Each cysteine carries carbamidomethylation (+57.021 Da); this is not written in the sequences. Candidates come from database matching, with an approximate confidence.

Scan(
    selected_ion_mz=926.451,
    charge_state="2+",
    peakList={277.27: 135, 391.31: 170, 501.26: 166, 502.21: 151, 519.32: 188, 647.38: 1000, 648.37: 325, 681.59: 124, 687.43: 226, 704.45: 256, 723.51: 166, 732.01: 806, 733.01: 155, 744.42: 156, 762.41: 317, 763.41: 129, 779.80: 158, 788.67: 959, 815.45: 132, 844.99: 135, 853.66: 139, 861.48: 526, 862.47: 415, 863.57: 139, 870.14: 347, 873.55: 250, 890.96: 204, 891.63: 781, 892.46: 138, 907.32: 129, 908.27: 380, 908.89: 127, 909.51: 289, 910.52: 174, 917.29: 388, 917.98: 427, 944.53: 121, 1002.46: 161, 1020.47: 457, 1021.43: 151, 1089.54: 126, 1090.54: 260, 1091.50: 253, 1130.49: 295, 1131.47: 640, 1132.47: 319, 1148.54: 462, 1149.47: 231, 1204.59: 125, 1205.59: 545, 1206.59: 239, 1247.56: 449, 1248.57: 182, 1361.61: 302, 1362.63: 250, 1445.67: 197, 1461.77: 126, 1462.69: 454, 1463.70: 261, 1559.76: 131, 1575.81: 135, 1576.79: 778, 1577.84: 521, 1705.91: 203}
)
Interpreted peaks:
  647.38 y5+
  788.67 y13++
  732.01 y12++
  891.63 y7+
  1576.79 b13+
  1131.47 y9-NH3+
  1205.59 b10+
  1577.84 b13+ M+1
  1148.54 y9+
  1020.47 y8+
  1462.69 y12+
  1247.56 y10+
  917.29 p-H2O++
  870.14 y14++
  648.37 y5+ M+1
  1132.47 y9-NH3+ M+1
  762.41 y6+
  1361.61 y11+
  1130.49 y9-H2O+
  1463.70 y12+ M+1
  1090.54 b9+
  704.45 b6+
  1362.63 y11+ M+1
  1206.59 b10+ M+1
  1149.47 y9+ M+1
  687.43 b6-NH3+
  1705.91 b14+
  1445.67 y12-NH3+
  519.32 y4+
  1248.57 y10+ M+1
  391.31 y3+
  501.26 y4-H2O+
  1002.46 y8-H2O+
  744.42 y6-H2O+
  1021.43 y8+ M+1
  853.66 b14++
  892.46 y7+ M+1
  1575.81 y13+
  277.27 b2+
  815.45 b7-NH3+
  1559.76 b13-NH3+
  763.41 y6+ M+1
  1461.77 b12+
  681.59 y11++
  944.53 b8-NH3+
Best hit: LYITNVQEEDKQDEK
Conf.: very strong, 99%
Runners-up: n/a
Calculated monoisotopic mass: 1850.8898 Da
Explained intensity: 77%
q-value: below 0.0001
Species: Magallana gigas
Observed mass: 1850.887 Da
Order not shown by the fragments: none

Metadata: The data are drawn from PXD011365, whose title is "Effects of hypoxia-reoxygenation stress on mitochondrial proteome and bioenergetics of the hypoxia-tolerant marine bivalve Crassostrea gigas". Source organism: Magallana gigas. Conditions of this sample: material: gill mitochondria; extract: phosphoprotein-enriched mitochondrial proteins. The protein sample was treated with trypsin for digestion. Low-resolution MS/MS; allow 0.5 m/z on fragment masses.